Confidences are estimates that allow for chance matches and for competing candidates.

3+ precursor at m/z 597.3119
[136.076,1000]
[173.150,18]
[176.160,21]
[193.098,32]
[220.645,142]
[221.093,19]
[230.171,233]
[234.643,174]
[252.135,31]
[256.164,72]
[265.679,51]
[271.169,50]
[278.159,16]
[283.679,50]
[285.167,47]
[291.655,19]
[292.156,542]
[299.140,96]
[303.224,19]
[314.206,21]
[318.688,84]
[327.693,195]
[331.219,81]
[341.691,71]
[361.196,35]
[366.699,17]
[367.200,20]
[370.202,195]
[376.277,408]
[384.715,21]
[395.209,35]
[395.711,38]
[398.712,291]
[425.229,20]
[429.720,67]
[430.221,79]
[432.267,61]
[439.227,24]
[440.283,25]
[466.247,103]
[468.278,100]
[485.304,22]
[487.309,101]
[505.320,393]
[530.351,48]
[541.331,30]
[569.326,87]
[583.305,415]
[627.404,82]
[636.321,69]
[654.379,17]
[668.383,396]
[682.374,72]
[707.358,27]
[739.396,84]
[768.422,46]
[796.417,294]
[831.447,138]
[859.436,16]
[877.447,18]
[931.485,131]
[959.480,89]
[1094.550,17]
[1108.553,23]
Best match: (tmt)-THDVGGYYYEK(tmt) (0.99)
Modifications: a TMT 6/10/11-plex tag on the N-terminus and a TMT 6/10/11-plex tag on K11 | Molecular formula: C77[13C]8H122N16[15N]2O24 | Precursor error: +2.8 ppm | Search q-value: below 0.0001 | Protein: Microtubule-associated protein 1B (Map1b, P14873) | Position in protein: 1894-1904 | Precursor neutral mass: 1788.914 Da | Residues whose order the peaks leave open: none
Peak identities:
376.277 → y1
505.320 → y2
668.383 → y3
831.447 → y4
1108.553 → y7
331.219 → b1
468.278 → b2
234.643 → b2++
583.305 → b3
292.156 → b3++
682.374 → b4
341.691 → b4++
739.396 → b5
370.202 → b5++
796.417 → b6
398.712 → b6++
959.480 → b7
487.309 → y2-H2O
361.196 → b5-H2O++
303.224 → a1
440.283 → a2
654.379 → a4
768.422 → a6
931.485 → a7
193.098 → internal GY-CO
221.093 → internal GY
136.076 → Imm-Y
230.171 → intact tag

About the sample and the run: Taxon: Mus musculus. Conditions of this sample: material: spinal cord, Triton X-100 insoluble fraction; extract: 0.5% Triton X-100 insoluble fraction. The protease used was trypsin. Recorded on Orbitrap Fusion Lumos.